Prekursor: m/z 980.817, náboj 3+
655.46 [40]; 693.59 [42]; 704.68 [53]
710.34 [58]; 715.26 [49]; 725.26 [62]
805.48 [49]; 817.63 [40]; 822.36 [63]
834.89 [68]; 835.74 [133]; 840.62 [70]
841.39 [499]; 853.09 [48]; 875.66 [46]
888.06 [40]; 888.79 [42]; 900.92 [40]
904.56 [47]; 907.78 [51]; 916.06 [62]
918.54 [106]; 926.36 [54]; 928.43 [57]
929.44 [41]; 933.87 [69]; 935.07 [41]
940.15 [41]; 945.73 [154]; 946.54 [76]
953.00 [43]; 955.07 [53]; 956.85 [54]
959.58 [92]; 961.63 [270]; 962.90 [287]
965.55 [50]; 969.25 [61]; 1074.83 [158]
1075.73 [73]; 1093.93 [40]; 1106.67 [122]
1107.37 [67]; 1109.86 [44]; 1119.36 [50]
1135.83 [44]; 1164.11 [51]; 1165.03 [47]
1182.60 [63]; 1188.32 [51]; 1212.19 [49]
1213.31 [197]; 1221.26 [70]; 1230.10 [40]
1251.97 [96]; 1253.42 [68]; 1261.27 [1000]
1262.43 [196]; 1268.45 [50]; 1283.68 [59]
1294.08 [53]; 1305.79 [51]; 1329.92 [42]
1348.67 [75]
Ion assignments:
1261.27 → y25 2+
841.39 → y25 3+
961.63 → y9
1074.83 → y10
945.73 → y18 2+
1075.73 → y10 M+1
1164.11 → y23 2+
Putative peptide: TGSSSPPGGPPKPGSQ(+0.98)LDSMLGSLQSDLNK (0.65) or TGSSSPPGGPPKPGSQLDSMLGSLQSDLNK isolated at M+1 (0.10)
Precursor neutral mass: 2939.429 Da

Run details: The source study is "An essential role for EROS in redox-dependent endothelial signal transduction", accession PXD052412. The biological material was derived from Homo sapiens. Recorded for this sample: strain: HUVEC; material: cells. Peptides were generated by digestion with trypsin. Setup: LTQ Orbitrap Elite, CID. The fragment scans are low resolution (about ±0.5 m/z).